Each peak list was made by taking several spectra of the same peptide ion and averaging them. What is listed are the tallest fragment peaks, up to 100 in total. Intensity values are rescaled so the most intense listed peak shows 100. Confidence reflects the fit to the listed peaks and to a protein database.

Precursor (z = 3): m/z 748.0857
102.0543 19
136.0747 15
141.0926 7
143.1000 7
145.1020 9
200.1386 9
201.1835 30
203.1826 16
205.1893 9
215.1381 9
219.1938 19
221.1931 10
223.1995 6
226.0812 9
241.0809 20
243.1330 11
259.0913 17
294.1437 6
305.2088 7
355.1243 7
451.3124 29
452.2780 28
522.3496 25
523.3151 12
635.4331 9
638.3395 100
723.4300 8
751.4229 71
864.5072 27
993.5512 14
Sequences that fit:
1) [+304.2054]-FADLIEENIEELAK[+304.2054] (confident)
Modifications: an iTRAQ 8-plex tag on the N-terminus and an iTRAQ 8-plex tag on K14; Formula: C87[13C]14H164N22[15N]2O32; Calculated mass: 2241.2354 Da
Fragment ions:
102.05: E immonium
215.14: int(IE-CO)
241.08: int(EE-H2O)
243.13: int(IE)
259.09: int(EE)
305.21: intact tag
451.31: y(1)
452.28: b(1)
522.35: y(2)
523.32: b(2)
635.43: y(3)
638.34: b(3)
723.43: a(4)
751.42: b(4)
864.51: b(5)
993.55: b(6)

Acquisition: The sample was prepared from Arabidopsis thaliana. Fragmentation method: HCD.